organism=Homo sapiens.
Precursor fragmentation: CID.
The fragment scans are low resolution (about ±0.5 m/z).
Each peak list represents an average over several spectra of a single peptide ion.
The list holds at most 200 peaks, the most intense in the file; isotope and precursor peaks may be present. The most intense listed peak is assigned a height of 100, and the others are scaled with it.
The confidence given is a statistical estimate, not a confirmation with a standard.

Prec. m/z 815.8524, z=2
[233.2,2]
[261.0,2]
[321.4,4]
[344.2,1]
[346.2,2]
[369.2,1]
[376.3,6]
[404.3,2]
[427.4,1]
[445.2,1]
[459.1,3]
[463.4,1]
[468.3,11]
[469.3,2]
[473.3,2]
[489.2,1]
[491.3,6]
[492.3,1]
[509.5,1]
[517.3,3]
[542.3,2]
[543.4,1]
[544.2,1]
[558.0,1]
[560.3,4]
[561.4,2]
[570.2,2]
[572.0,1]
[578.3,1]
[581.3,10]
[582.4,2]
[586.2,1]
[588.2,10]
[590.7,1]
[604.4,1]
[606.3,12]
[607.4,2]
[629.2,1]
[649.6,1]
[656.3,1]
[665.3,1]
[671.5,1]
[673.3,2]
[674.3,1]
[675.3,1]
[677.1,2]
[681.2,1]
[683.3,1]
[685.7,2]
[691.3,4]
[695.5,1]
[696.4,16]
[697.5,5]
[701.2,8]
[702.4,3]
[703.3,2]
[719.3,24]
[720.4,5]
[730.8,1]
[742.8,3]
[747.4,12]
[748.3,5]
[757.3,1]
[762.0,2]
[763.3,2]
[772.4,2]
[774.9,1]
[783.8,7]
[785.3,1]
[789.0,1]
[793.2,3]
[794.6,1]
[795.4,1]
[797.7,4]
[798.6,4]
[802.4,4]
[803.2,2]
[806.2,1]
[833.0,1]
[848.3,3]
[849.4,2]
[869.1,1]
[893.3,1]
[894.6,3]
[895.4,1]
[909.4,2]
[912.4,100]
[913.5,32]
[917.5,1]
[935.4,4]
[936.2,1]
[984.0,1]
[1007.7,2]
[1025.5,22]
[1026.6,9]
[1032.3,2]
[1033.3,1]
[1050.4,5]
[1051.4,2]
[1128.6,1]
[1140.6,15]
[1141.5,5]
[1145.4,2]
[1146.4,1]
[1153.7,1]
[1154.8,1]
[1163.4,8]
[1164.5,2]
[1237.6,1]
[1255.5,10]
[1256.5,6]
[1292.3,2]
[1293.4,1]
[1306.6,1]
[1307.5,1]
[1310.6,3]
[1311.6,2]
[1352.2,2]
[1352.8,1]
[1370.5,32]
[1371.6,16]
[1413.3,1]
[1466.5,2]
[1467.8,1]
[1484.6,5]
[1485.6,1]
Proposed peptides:
- FLDDDITDDIM(ox)CAK (confidence 99%)
Monoisotopic mass: 1629.6902 Da
Share of listed intensity explained: 74%
Cleavages seen: 10 of 13
Protein's organism: Homo sapiens
Stretches of unproven order: F1-L2, T7-D8, C12-A13
Matched peaks: 261.0 (b2), 321.4 (y3), 376.3 (b3), 468.3 (y4), 469.3 (y4 isotope), 473.3 (b4-18), 491.3 (b4), 492.3 (b4 isotope), 581.3 (y5), 582.4 (y5 isotope), 588.2 (b5-18), 606.3 (b5), 607.4 (b5 isotope), 691.3 (a6), 696.4 (y6), 697.5 (y6 isotope), 701.2 (b6-18), 719.3 (b6), 720.4 (b6 isotope), 793.2 (y7-18), 802.4 (b7-18), 912.4 (y8), 913.5 (y8 isotope), 935.4 (b8), 1025.5 (y9), 1026.6 (y9 isotope), 1050.4 (b9), 1051.4 (b9 isotope), 1140.6 (y10), 1141.5 (y10 isotope), 1163.4 (b10), 1164.5 (b10 isotope), 1255.5 (y11), 1256.5 (y11 isotope), 1310.6 (b11), 1311.6 (b11 isotope), 1370.5 (y12), 1371.6 (y12 isotope), 1484.6 (b13), 1485.6 (b13 isotope)